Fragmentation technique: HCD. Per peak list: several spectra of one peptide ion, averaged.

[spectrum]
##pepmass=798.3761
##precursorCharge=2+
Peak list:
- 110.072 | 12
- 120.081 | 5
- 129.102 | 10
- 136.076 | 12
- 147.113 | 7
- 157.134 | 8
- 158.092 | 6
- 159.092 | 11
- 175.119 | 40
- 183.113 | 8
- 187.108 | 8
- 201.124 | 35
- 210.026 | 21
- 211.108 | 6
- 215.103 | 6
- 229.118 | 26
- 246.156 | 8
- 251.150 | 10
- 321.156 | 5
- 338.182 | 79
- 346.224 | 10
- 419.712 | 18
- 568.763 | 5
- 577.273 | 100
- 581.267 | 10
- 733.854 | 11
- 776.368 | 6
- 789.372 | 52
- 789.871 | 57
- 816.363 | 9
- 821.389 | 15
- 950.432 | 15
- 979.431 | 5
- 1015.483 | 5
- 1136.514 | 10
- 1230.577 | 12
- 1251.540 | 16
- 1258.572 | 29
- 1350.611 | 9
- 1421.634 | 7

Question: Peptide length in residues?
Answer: The peptide is 12 residues long.

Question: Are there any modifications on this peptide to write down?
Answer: None to report.

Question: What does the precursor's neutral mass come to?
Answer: Multiplying (m/z − 1.00728) by 2 gives a neutral mass of 1594.738 Da.

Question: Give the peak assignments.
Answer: 577.27 [y8++] | 338.18 [y2] | 789.87 [p-H2O++ isotope] | 789.37 [p-H2O++] | 175.12 [y1] | 201.12 [a2] | 1258.57 [b10] | 229.12 [b2] | 419.71 [y6++] | 1251.54 [y9-NH3] | 950.43 [y7-NH3] | 821.39 [y6-NH3] | 1230.58 [a10] | 136.08 [imm. Y] | 733.85 [y11++] | 159.09 [imm. W] | 1136.51 [y8-NH3] | 581.27 [y4] | 1350.61 [y10-NH3] | 187.11 [internal-VD-CO] | 1421.63 [b11] | 158.09 [y1-NH3] | 211.11 [b2-H2O] | 215.10 [internal-VD] | 321.16 [y2-NH3] | 1015.48 [b8] | 568.76 [y8-NH3++]

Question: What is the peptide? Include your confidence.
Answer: EVVDWETRNEYR [99%]